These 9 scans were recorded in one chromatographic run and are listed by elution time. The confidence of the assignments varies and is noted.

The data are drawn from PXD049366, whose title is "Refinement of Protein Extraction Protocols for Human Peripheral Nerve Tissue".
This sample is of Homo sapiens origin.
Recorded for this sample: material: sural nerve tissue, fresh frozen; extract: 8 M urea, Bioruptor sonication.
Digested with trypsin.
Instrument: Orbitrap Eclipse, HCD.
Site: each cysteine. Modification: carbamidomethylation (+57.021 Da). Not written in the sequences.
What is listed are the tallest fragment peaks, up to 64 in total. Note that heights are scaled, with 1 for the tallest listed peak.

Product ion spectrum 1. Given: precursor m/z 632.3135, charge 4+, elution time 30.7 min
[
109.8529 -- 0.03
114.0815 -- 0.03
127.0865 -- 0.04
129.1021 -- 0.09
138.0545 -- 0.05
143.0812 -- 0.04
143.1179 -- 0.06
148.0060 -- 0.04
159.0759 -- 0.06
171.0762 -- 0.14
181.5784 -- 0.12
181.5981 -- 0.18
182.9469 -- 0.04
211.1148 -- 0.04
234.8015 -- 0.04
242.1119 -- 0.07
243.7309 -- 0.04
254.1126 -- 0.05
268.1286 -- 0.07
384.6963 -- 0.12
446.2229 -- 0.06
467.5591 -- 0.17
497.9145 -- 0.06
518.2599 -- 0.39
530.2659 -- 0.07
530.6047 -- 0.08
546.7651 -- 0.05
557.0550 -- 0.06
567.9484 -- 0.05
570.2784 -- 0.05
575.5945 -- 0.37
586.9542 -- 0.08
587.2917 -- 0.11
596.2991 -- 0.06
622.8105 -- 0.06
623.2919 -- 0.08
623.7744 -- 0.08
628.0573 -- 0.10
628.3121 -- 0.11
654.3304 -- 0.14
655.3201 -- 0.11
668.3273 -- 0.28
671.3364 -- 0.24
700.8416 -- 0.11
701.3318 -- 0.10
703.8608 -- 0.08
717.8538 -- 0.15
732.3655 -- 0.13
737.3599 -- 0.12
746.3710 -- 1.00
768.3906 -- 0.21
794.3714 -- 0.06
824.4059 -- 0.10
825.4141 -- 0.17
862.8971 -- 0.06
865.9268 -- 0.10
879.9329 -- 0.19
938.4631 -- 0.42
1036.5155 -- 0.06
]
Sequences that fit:
  GPRGETGPAGRP[Oxidation]GEVGPP[Oxidation]GPP[Oxidation]GPAGEK: 35%
Fragment matches:
671.34 → y7
768.39 → y8
384.70 → y8^2
825.41 → y9
938.46 → y10
518.26 → y11^2
546.77 → y12^2
596.30 → y13^2
655.32 → b7
1036.52 → b11
668.33 → b14^2
717.85 → b15^2
746.37 → b16^2
497.91 → b16^3
530.27 → b17^3
567.95 → b18^3
879.93 → b19^2
586.95 → b19^3
129.10 → y1-H2O
587.29 → y13-H2O^2
737.36 → b16-H2O^2
127.09 → a2
628.06 → precursor-NH3^4
143.08 → internal P[Oxidation]G-CO
159.08 → internal TG
171.08 → internal P[Oxidation]G
268.13 → internal GPP[Oxidation]
530.60 → b17^3 isotope
628.31 → precursor-NH3^4 isotope

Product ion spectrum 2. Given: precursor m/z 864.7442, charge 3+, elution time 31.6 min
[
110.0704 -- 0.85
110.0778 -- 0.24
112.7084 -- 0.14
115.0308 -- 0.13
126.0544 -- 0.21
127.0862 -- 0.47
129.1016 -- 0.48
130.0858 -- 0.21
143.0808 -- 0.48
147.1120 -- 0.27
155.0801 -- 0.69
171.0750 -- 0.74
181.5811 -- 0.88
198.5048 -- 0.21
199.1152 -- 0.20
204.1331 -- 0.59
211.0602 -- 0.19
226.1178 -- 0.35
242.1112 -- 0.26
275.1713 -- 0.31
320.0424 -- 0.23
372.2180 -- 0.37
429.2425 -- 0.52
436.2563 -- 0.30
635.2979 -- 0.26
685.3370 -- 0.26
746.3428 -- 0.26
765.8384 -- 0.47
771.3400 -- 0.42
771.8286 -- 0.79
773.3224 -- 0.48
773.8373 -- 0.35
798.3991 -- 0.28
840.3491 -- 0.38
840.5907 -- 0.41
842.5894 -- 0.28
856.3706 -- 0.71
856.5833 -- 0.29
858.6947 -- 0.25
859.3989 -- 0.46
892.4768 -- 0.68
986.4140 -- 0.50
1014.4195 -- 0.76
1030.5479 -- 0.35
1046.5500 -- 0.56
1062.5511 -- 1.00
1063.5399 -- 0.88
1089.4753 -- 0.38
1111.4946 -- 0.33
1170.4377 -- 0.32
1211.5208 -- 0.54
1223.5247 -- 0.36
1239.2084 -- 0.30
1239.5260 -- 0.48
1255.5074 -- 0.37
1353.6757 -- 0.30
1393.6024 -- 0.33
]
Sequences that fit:
  GDRGENGSP[Oxidation]GAPGAPGHP[Oxidation]GPP[Oxidation]GPVGPAGK: 30%
Fragment matches:
147.11 → y1
204.13 → y2
275.17 → y3
372.22 → y4
429.24 → y5
892.48 → y10
1062.55 → y12
1353.68 → y15
773.32 → b8
1014.42 → b11
1111.49 → b12
1239.53 → b14
1393.60 → b16
765.84 → b17^2
129.10 → y1-H2O
130.09 → y1-NH3
226.12 → internal GAP
242.11 → internal P[Oxidation]GA
110.07 → imm. H

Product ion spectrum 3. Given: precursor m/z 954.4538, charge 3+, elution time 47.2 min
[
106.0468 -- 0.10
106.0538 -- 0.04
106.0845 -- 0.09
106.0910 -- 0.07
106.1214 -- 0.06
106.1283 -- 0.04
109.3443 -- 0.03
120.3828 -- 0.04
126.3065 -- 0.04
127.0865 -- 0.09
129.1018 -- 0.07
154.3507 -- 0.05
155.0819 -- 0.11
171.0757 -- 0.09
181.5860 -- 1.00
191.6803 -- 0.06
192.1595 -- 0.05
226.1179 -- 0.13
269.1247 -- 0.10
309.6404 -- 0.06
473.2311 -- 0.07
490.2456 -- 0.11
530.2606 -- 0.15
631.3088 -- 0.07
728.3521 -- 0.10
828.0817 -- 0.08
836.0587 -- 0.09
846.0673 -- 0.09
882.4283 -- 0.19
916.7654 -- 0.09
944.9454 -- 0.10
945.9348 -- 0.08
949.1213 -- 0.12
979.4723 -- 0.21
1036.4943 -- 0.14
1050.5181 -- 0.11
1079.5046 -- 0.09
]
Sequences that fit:
  GGPGGPGPQGPPGKN[Deamidated]GETGPQGPPGPTGPGGDK: 80%
Fragment matches:
473.23 → y5
530.26 → y6
631.31 → y7
728.35 → y8
882.43 → y10
979.47 → y11
490.25 → y11^2
1036.49 → y12
1050.52 → y23^2
269.12 → b4
129.10 → y1-H2O
944.95 → y21-NH3^2

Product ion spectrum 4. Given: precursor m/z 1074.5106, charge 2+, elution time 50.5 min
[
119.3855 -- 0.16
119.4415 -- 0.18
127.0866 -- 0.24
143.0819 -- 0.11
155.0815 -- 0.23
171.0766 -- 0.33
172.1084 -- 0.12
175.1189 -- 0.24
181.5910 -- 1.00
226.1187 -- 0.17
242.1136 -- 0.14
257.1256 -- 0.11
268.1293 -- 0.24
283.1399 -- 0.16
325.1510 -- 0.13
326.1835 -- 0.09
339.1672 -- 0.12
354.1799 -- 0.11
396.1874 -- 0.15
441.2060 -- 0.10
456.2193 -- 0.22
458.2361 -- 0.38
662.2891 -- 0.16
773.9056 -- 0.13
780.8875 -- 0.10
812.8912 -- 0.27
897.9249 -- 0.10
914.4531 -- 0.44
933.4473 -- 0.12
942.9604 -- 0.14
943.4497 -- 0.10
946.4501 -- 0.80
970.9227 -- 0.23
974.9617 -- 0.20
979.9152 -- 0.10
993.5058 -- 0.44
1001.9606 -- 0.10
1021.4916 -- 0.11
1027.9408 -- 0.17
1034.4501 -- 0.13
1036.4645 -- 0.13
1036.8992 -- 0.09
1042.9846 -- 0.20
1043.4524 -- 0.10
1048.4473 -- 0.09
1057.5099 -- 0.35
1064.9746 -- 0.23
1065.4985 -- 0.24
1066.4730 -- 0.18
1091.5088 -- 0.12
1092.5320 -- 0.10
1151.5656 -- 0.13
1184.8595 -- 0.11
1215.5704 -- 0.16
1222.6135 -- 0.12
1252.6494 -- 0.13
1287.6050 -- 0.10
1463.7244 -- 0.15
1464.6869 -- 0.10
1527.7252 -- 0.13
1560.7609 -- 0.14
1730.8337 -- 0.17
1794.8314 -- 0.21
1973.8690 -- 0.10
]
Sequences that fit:
  GAAGPP[Oxidation]GPP[Oxidation]GAAGTPGLQGM[Oxidation]PGER: 30%
  GAAGPP[Oxidation]GPP[Oxidation]GAAGTP[Oxidation]GLQGMPGER: 5%
Positional isomers that this scan does not fully resolve.
Fragment matches, assuming the first:
175.12 → y1
458.24 → y4
662.29 → y6
1057.51 → y10
1215.57 → y12
1527.73 → y16
812.89 → y17^2
1794.83 → y19
897.92 → y19^2
946.45 → y20^2
974.96 → y21^2
257.13 → b4
354.18 → b5
933.45 → b12
1091.51 → b14
441.21 → y4-NH3
993.51 → y10-CH4SO
1222.61 → y13-CH4SO
1463.72 → y16-CH4SO
780.89 → y17-CH4SO^2
1730.83 → y19-CH4SO
914.45 → y20-CH4SO^2
942.96 → y21-CH4SO^2
1001.96 → y22-NH3^2
172.11 → a3
326.18 → a5
1065.50 → precursor-H2O^2
226.12 → internal AGP
242.11 → internal P[Oxidation]GA
268.13 → internal GPP[Oxidation]
325.15 → internal GPP[Oxidation]G
339.17 → internal AGPP[Oxidation]

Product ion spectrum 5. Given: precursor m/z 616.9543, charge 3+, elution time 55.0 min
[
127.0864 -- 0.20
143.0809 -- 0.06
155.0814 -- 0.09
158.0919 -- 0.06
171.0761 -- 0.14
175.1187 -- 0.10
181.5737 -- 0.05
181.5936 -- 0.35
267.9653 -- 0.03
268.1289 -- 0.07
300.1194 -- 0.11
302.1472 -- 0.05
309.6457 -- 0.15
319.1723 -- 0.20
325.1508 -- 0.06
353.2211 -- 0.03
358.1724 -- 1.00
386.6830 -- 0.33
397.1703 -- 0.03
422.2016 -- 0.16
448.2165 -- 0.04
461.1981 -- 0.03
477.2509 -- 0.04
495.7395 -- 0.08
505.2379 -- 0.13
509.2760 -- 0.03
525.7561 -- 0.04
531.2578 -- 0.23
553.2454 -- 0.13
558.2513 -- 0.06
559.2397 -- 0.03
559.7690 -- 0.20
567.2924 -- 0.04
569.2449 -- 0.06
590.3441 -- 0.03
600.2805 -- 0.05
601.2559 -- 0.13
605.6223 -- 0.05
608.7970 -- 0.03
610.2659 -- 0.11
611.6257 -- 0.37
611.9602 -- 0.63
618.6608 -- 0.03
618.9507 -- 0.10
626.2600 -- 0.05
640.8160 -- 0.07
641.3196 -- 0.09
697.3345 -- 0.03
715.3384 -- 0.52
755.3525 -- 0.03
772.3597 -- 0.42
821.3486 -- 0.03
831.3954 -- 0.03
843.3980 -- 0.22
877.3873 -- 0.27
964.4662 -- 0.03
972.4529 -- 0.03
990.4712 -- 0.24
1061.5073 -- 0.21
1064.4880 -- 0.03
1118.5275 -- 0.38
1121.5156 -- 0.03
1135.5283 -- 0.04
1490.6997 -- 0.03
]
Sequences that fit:
  GPP[Oxidation]GP[Oxidation]MGPP[Oxidation]GLAGPP[Oxidation]GESGR: 35%
  GPP[Oxidation]GPM[Oxidation]GPP[Oxidation]GLAGPP[Oxidation]GESGR: 30%
Positional isomers that this scan does not fully resolve.
Fragment matches, assuming the first:
175.12 → y1
319.17 → y3
448.22 → y4
505.24 → y5
309.65 → y6^2
715.34 → y7
358.17 → y7^2
772.36 → y8
386.68 → y8^2
843.40 → y9
422.20 → y9^2
640.82 → y14^2
155.08 → b2
268.13 → b3
325.15 → b4
569.24 → b6
626.26 → b7
158.09 → y1-NH3
302.15 → y3-NH3
601.26 → y6-NH3
127.09 → a2
143.08 → internal P[Oxidation]G-CO
171.08 → internal P[Oxidation]G
300.12 → internal P[Oxidation]GE
397.17 → internal PP[Oxidation]GE
509.28 → internal PP[Oxidation]GLAG
641.32 → y14^2 isotope

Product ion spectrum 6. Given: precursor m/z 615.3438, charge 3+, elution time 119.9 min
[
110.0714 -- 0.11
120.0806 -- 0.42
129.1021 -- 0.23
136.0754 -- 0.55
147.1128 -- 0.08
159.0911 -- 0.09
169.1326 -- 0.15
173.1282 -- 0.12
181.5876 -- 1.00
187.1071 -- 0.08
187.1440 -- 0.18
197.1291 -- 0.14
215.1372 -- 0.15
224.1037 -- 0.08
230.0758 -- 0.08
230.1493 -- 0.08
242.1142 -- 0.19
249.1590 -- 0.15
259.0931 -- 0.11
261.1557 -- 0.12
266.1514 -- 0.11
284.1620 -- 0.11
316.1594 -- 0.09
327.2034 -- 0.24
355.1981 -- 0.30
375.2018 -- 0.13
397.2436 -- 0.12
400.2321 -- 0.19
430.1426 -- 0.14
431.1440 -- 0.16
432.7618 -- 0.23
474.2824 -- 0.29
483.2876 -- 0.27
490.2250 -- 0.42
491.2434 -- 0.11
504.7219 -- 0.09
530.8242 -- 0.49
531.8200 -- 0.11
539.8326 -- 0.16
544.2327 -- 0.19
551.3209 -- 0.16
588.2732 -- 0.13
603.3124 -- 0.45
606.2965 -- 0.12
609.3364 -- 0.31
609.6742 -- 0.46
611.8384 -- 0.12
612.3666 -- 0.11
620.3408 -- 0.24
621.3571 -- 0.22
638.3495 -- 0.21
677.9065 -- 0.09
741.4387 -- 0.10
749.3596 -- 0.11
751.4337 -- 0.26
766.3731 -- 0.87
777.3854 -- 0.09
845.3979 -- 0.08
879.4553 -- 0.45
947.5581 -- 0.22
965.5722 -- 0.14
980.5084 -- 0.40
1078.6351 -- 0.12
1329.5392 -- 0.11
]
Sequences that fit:
  PSGLPVSLLTLYLDNNK: 99%
Specificity: one end was not made by the enzyme
Stretches of unproven order: P1-G3, P5-V6
Fragment matches:
147.11 → y1
261.16 → y2
375.20 → y3
490.23 → y4
603.31 → y5
766.37 → y6
879.46 → y7
980.51 → y8
242.11 → b3
355.20 → b4
551.32 → b6
638.35 → b7
751.43 → b8
965.57 → b10
1078.64 → b11
129.10 → y1-H2O
224.10 → b3-H2O
620.34 → b7-H2O
947.56 → b10-H2O
327.20 → a4
609.34 → precursor-H2O^3
609.67 → precursor-NH3^3
169.13 → internal PV-CO
187.11 → internal VS
187.14 → internal LT-CO
197.13 → internal PV
215.14 → internal LT
230.08 → internal DN
266.15 → internal PVS-H2O
284.16 → internal PVS
397.24 → internal LPVS
136.08 → imm. Y

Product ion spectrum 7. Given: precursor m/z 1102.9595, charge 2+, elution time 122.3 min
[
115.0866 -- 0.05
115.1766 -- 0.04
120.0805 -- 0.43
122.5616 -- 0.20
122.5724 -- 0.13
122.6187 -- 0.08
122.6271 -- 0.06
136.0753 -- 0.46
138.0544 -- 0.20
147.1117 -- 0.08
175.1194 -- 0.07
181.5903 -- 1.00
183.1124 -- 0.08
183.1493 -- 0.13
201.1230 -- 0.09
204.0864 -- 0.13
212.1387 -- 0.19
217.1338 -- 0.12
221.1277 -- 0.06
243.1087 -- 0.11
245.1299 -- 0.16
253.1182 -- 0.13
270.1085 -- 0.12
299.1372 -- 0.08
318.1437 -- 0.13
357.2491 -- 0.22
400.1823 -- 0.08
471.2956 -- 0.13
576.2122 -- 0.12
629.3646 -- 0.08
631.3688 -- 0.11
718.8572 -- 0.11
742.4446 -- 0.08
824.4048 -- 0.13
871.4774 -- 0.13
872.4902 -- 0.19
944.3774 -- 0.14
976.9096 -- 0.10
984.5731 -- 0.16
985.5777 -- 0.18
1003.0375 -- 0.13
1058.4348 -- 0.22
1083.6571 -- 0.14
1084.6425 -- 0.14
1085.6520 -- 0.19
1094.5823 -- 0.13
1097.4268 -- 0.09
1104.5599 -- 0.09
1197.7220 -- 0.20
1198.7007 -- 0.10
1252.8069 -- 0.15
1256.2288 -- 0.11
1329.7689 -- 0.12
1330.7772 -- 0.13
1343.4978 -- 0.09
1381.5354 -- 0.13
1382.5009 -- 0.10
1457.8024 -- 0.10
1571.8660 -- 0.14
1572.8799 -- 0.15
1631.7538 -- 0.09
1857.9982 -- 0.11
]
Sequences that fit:
  FSTMPFLYCNPGDVCYYA: 90%
Specificity: one end was not made by the enzyme
Stretches of unproven order: F1-L7, Y8-C9, P11-V14, C15-Y16, Y17-A18
Fragment matches:
253.12 → y2
576.21 → y4
944.38 → y8
1058.43 → y9
1381.54 → y11
824.40 → b7
318.14 → b3-H2O
270.11 → internal PGD
120.08 → imm. F
136.08 → imm. Y

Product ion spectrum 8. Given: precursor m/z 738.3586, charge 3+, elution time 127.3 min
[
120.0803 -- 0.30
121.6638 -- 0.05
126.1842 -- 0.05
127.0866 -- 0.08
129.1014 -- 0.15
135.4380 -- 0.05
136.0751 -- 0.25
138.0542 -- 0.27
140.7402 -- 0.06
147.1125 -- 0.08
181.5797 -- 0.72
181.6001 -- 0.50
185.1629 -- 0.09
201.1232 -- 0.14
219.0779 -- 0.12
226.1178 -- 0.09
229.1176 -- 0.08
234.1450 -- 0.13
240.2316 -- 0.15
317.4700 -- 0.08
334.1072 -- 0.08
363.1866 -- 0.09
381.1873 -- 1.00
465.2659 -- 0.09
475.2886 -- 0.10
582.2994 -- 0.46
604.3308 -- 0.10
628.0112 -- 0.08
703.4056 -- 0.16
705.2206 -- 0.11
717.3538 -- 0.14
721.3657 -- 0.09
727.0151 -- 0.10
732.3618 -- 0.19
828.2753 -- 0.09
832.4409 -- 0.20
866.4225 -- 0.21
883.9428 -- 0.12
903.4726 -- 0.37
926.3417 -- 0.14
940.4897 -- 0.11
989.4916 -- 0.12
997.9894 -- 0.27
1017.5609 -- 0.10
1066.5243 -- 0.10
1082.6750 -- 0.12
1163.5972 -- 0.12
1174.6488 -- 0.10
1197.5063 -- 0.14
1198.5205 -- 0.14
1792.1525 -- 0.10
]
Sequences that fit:
  AM[Oxidation]DLDQDVLSALAEVEQLSK with a sodium ion in place of a proton (+21.982 Da) (unlocalised): 90%
Fragment matches:
147.11 → y1
234.15 → y2
475.29 → y4
604.33 → y5
703.41 → y6
832.44 → y7
903.47 → y8
1174.65 → y11
883.94 → y16^2
940.49 → y17^2
997.99 → y18^2
219.08 → b2
334.11 → b3
926.34 → b8
1197.51 → b11
129.10 → y1-H2O
989.49 → y18-NH3^2
732.36 → precursor-H2O^3

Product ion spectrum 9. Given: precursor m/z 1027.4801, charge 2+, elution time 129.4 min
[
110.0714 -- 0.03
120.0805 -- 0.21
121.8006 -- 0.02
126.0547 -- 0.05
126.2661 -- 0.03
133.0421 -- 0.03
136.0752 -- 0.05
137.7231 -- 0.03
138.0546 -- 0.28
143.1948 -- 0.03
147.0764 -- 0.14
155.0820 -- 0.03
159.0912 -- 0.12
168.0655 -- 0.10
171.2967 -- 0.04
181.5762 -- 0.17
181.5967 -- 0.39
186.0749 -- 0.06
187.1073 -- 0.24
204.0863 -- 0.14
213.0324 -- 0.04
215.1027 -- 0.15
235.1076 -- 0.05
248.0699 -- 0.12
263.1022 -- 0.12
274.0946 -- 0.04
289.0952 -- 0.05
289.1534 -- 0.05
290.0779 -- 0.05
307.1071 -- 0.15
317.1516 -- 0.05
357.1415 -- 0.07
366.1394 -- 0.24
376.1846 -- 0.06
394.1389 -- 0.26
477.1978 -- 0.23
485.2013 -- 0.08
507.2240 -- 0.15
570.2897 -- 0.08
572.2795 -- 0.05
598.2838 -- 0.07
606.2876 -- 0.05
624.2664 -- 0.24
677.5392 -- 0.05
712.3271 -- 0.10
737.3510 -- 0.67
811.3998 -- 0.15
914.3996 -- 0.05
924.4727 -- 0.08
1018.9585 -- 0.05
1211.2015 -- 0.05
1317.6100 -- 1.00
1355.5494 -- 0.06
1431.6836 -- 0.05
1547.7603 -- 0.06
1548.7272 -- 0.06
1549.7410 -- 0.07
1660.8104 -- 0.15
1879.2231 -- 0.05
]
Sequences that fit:
  DVFDFIPGSDQLNVISCQ: 99%
Specificity: one end was not made by the enzyme
Stretches of unproven order: D1-V2, F3-D4, P7-N13
Fragment matches:
147.08 → y1
307.11 → y2
394.14 → y3
507.22 → y4
606.29 → y5
1317.61 → y12
215.10 → b2
477.20 → b4
624.27 → b5
737.35 → b6
1660.81 → b15
289.10 → y2-H2O
290.08 → y2-NH3
187.11 → a2
1018.96 → precursor-NH3^2
155.08 → internal PG
235.11 → internal FD-CO
248.07 → internal SC
263.10 → internal FD
357.14 → internal PGSD
376.18 → internal DFI
485.20 → internal PGSDQ
598.28 → internal PGSDQL
120.08 → imm. F
133.04 → imm. C(cam)